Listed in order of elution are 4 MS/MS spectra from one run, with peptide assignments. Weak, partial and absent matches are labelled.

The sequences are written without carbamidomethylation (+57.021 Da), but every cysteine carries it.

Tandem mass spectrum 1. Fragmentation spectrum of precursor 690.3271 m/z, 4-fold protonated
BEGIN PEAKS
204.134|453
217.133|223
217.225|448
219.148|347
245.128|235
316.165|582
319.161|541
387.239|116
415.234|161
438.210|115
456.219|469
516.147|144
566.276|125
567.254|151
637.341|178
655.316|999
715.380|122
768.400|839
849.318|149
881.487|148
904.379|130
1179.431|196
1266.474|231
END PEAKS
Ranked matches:
  APFVGTGM(+15.99)EYQAAHDSGAAIIAQHN(+0.98)GK, fairly high
Molecular formula: C119H180N34O40S
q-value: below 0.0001
Taxon: Streptococcus mutans
Neutral mass: 2757.279 Da
Order not shown by the fragments: A1-F3, G5-A19, A22-Q23, G26-K27
Assignments:
204.134	y2
217.133	int PF-CO
245.128	int PF
316.165	b3
319.161	y3
387.239	a4
415.234	b4
438.210	y4-H2O
456.219	y4
567.254	y5-NH3
655.316	y6
768.400	y7
881.487	y8

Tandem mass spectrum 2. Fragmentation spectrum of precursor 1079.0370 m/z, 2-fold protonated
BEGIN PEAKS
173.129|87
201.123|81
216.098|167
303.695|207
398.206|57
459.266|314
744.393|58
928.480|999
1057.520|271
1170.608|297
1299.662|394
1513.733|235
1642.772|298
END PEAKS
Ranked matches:
  SISQVEDVELEPSLGN(+0.98)GGLGR, fairly high
Molecular formula: C90H149N25O36
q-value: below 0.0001
Taxon: Streptococcus mutans
Neutral mass: 2156.059 Da
Order not shown by the fragments: S1-I2, S3-V5, D7-V8, P12-S13, L14-N16, G17-R21
Assignments:
173.129	a2
201.123	b2
216.098	int SQ
398.206	b4-H2O
459.266	y5
744.393	y8
928.480	y10
1057.520	y11
1170.608	y12
1299.662	y13
1513.733	y15
1642.772	y16

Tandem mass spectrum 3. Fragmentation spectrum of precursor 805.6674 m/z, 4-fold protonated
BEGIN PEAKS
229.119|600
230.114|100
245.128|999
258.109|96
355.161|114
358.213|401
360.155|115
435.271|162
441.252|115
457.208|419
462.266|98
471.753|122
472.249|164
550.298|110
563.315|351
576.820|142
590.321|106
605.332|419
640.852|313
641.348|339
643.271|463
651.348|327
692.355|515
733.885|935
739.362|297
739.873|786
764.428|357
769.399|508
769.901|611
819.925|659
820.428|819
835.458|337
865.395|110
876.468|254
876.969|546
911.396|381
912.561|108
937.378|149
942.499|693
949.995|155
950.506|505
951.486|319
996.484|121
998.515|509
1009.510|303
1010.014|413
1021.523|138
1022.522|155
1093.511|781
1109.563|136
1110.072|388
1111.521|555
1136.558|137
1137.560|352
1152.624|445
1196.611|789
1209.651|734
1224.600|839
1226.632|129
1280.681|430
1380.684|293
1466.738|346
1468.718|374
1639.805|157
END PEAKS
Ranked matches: unidentified
Neutral mass: 3218.640 Da

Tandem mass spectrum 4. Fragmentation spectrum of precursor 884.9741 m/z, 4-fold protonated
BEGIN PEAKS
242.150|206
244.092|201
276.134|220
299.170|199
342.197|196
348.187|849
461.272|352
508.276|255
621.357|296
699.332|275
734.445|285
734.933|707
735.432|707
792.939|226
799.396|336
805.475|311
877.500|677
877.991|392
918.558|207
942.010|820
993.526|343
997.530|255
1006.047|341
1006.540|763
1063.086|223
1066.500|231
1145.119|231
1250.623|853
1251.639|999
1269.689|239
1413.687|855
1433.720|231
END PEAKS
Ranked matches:
  AVAGFLLENEIAYIQEAVDNPVRPFIAILGGSK plus a sodium ion in place of a proton (+21.982 Da), site not determined, low
Neutral mass: 3535.867 Da
Assignments:
242.150	b3
244.092	int NE
276.134	int AGF
299.170	b4
348.187	y4
461.272	y5
734.933	y14^2
735.432	y14^2+i
877.500	y17^2
942.010	y18^2
993.526	y27^3
997.530	y19-NH3^2
1006.047	y19^2
1006.540	y19^2+i
1066.500	b10
1250.623	b12
1413.687	b13

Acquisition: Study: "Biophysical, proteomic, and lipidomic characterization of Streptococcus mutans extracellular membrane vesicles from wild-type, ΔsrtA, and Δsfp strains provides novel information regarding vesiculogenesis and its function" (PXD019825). Sample species: Streptococcus mutans serotype C. Streptococcus mutans wild type and deletion mutants of sortase A and the 4'-phosphopantetheinyl transferase Sfp were compared. These runs are the proteomes of cytoplasmic membrane preparations from each strain. The design tests how the gene deletions change the membrane proteome. Experimental condition: material: cytoplasmic membrane; medium: Terleckyj defined medium; genotype: sfp deletion. Proteins were cut into peptides with trypsin. Instrument of acquisition: Q Exactive HF.